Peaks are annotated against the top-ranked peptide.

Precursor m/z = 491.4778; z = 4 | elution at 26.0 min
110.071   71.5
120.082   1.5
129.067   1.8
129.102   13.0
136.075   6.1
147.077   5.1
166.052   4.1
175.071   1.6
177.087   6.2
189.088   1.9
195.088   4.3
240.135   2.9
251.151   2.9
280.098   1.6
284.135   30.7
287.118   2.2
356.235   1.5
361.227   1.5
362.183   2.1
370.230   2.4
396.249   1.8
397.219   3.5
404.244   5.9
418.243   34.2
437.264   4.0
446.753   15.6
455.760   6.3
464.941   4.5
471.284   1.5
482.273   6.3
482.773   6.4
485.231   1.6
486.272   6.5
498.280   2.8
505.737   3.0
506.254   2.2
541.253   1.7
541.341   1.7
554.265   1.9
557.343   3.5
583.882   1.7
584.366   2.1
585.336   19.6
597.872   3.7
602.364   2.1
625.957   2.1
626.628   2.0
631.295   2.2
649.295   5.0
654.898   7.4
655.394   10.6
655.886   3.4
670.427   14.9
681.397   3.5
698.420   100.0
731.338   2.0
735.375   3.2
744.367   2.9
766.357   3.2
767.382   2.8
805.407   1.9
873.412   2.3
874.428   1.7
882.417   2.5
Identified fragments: y2 +HM at 287.118 | y5 +SKE at 631.295 | y6 +I at 744.367 | y7 +E at 873.412 | y8++ +H at 505.737 | y9++ +A at 541.253 | y11++ +SE at 649.295 | y13++ +AY at 766.357 | y16+++ +SEK at 625.957 | b2 +SS at 175.071 | b5-H2O at 485.231 | a2 at 147.077 | imm. H at 110.071 | imm. Y at 136.075
Hits:
1. SSEKAYSEAHEISKEHM [confident, 99%]
Mass error: +1.6 ppm
Explained intensity: 23%
Cleavages seen: 10 of 16
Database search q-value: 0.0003
Order not fixed by the main ion series: E3-K4, A5-Y6, S7-E8, S13-E15, H16-M17
Probable co-eluting peptide: RESIVLHGA (2+), giving y3 at 284.135 | y4 at 397.219 | b5 at 585.336 | b6 at 698.420

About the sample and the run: Species in the dataset: Escherichia coli and Homo sapiens. Recorded for this sample: strain: A549; material: cells. These are peptides measured without any protease digest. Instrument: Orbitrap Exploris 480; fragmentation: HCD.